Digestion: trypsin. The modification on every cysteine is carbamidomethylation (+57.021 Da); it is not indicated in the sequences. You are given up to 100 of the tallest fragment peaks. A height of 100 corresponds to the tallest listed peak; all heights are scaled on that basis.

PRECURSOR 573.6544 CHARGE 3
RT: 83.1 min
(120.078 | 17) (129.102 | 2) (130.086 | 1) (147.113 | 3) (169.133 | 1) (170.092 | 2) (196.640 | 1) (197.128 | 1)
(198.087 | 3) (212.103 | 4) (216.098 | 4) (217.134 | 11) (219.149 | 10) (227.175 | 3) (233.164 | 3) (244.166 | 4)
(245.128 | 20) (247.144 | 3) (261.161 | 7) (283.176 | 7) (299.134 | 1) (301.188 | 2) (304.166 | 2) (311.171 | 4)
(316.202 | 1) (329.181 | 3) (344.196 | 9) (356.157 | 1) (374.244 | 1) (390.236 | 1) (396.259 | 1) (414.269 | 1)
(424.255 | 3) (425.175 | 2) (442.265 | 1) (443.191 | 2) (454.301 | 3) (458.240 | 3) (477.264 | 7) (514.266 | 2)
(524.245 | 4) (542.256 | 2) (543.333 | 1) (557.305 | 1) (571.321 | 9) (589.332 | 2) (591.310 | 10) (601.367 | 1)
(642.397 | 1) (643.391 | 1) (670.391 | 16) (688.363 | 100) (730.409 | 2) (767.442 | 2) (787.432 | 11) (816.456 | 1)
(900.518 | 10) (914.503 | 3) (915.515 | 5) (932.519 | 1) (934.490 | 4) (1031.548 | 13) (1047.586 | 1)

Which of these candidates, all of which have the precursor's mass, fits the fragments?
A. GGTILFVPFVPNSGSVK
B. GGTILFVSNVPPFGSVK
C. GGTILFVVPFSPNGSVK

Option A. The number of matched b and y ions is 13 for A, 7 for B and 8 for C.

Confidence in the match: 99%
Matched peaks: 120.078 [Imm-F], 129.102 [y1-H2O], 130.086 [y1-NH3], 147.113 [y1], 169.133 [internal VP-CO], 197.128 [internal VP], 198.087 [b3-H2O], 212.103 [internal PN], 216.098 [b3], 217.134 [internal PF-CO], 227.175 [internal IL], 233.164 [internal LF-CO], 245.128 [internal PF], 261.161 [internal LF], 299.134 [internal PNS], 301.188 [a4], 311.171 [b4-H2O], 329.181 [b4], 344.196 [internal FVP], 356.157 [internal PNSG], 374.244 [internal ILF], 390.236 [y4], 414.269 [a5], 424.255 [b5-H2O], 442.265 [b5], 443.191 [internal PNSGS], 458.240 [internal FVPN], 477.264 [y5], 542.256 [internal PNSGSV], 557.305 [y11-NH3++], 571.321 [b6-H2O], 589.332 [b6], 591.310 [y6], 670.391 [b7-H2O], 688.363 [y7], 767.442 [b8-H2O], 787.432 [y8], 914.503 [b9-H2O], 932.519 [b9], 934.490 [y9], 1031.548 [y10]
Probable co-eluting peptide: VFGIEFPLPK [z=2] - 244.166 [y2], 247.144 [b2], 304.166 [b3], 454.301 [y4], 601.367 [y5], 730.409 [y6], 900.518 [y8], 1047.586 [y9]